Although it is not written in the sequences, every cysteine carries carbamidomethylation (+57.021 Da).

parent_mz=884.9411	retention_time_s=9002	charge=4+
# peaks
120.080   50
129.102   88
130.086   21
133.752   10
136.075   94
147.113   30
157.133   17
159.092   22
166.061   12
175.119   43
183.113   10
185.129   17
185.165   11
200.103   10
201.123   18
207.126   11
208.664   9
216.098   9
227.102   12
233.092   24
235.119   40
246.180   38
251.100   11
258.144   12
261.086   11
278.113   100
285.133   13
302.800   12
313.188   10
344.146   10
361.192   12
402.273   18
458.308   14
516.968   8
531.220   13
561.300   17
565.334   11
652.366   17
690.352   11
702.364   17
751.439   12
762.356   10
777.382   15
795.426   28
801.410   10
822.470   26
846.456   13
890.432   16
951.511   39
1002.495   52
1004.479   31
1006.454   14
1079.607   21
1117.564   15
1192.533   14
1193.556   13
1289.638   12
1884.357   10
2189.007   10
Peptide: YNLPHNSLNFVFHGGSGSSAEEIKEAVSYGVVK
Assignment confidence: probable, 90%
Formula: C159H238N42O50 | Calculated mass: 3535.7372 Da | Error: -0.5 ppm | Explained intensity: 46% | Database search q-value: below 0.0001 | Taxon: Proteus mirabilis | Precursor neutral mass: 3535.735 Da | Stretches of unproven order: Y1-N2, L3-I23, G30-V31
Peak assignments: b(2) at 278.11 | imm Y at 136.08 | y(1)-H2O at 129.10 | imm F at 120.08 | y(9) at 951.51 | y(2) at 246.18 | y(1) at 147.11 | y(8) at 822.47 | y(1)-NH3 at 130.09 | y(10) at 1079.61 | y(4) at 402.27 | y(6) at 652.37 | int(AVS) at 258.14 | y(7) at 751.44 | y(5) at 565.33 | b(2)-NH3 at 261.09

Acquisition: Organisms in this study: Candida albicans and Proteus mirabilis HI4320. The sample: strain: HI4320; medium: KBM cell culture medium; treatment: none (unconditioned medium); time: 5 h. The protease used was trypsin. The mass spectrometer used for acquisition was Q Exactive HF.